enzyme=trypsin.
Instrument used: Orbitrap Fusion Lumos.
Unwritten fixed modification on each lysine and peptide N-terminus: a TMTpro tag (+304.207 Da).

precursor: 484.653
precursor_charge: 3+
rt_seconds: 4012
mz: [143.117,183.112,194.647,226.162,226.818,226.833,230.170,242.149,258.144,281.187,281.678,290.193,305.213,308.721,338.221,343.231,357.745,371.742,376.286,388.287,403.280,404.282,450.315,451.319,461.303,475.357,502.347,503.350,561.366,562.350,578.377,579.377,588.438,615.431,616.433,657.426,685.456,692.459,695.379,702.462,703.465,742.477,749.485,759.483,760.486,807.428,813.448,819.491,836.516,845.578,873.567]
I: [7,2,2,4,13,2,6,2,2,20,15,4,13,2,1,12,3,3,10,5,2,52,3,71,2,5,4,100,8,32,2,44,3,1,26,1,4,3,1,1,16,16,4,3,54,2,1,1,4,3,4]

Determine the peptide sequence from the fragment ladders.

Precursor m/z 484.653 at 3+ works out to 1450.937 Da neutral mass.

y ladder as read from the C-terminus, with water plus a proton (19.018) as the base:
y1 451.319: +432.301 = K(+304.21)
y2 579.377: +128.058 = Q
y3 692.459: +113.082 = L/I
y4 749.485: +57.026 = G
y5 836.516: +87.031 = S
The last y ion falls 615.43 short of MH+, which corresponds to a stretch that the mass alone does not identify

For the b series, read from the N-terminus and start from a proton (1.007):
b1 404.282: +403.275 = V with the terminal +304.21
b2 503.350: +99.068 = V
b3 616.433: +113.083 = L/I
b4 703.465: +87.032 = S
b5 760.486: +57.021 = G
b6 873.567: +113.081 = L/I
From the last b ion up to MH+ less water: 560.37 = a gap (could be K(+304.21) + Q, in either order)

Peptide matched to the spectrum: VVISGLQK, computed mass 1450.937 Da. Note that the steps do not separate L from I.

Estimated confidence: 0.99
Annotated peaks: 226.162 [y1^2+] | 242.149 [LQ internal] | 258.144 [ISG internal] | 281.678 [y2-NH3^2+] | 290.193 [y2^2+] | 305.213 [cleaved tag] | 338.221 [y3-NH3^2+] | 376.286 [a1] | 404.282 [b1] | 451.319 [y1] | 475.357 [a2] | 503.350 [b2] | 561.366 [y2-H2O] | 562.350 [y2-NH3] | 579.377 [y2] | 588.438 [a3] | 616.433 [b3] | 685.456 [b4-H2O] | 692.459 [y3] | 703.465 [b4] | 742.477 [b5-H2O] | 749.485 [y4] | 760.486 [b5] | 819.491 [y5-NH3] | 836.516 [y5] | 845.578 [a6] | 873.567 [b6]